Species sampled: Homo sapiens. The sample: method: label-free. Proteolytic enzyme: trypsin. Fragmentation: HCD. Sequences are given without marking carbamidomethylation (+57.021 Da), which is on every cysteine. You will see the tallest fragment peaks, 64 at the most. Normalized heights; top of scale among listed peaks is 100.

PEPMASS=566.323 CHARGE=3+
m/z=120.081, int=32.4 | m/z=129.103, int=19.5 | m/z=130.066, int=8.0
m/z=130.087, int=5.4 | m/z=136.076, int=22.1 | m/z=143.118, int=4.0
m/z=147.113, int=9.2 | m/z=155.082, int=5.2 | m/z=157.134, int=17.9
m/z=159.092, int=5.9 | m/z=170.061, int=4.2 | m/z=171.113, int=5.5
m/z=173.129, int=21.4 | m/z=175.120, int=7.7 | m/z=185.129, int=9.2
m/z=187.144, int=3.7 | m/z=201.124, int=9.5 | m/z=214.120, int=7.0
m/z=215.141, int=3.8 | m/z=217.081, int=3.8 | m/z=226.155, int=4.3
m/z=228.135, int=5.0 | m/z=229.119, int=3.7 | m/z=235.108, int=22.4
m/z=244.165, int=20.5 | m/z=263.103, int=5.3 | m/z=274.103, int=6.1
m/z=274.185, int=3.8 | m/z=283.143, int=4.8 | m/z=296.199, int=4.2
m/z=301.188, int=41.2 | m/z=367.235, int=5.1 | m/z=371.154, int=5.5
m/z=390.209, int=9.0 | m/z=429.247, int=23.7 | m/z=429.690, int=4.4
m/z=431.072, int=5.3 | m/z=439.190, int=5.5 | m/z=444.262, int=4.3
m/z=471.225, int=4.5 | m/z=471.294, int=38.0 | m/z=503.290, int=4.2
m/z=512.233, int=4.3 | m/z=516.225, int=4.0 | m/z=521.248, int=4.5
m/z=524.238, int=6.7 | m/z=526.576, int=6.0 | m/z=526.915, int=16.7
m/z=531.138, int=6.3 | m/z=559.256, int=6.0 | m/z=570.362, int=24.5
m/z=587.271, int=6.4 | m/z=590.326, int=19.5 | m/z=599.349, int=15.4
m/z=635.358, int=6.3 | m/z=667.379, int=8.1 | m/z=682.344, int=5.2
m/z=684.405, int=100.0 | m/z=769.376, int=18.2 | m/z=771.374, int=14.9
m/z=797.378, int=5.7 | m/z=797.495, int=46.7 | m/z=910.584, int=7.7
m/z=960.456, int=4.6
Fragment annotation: y1 = 147.113, y2 = 244.165, y3 = 301.188, y5 = 471.294, y6 = 570.362, y7 = 684.405, y8 = 797.495, y9 = 910.584, b2 = 185.129, b6 = 587.271, y1-H2O = 129.103, y1-NH3 = 130.087, y2-H2O = 226.155, y7-NH3 = 667.379, b5-H2O = 512.233, b7-H2O = 682.344, b8-H2O = 769.376, a2 = 157.134, internal-GL-CO = 143.118, internal-GP = 155.082, internal-GL = 171.113, internal-LS-CO = 173.129, internal-LS = 201.124, internal-NV = 214.120, internal-ES = 217.081, internal-LN = 228.135, internal-SEG = 274.103
Proposed sequence: LAESEGLSLLNVGIGPK
Confidence in the match: 99%
PTMs: none | Molecular formula: C75H129N19O25 | Cleavages seen: 10 of 16 | Neutral mass: 1695.947 Da | Stretches of unproven order: L1-A2, E3-G6, L7-S8, G13-I14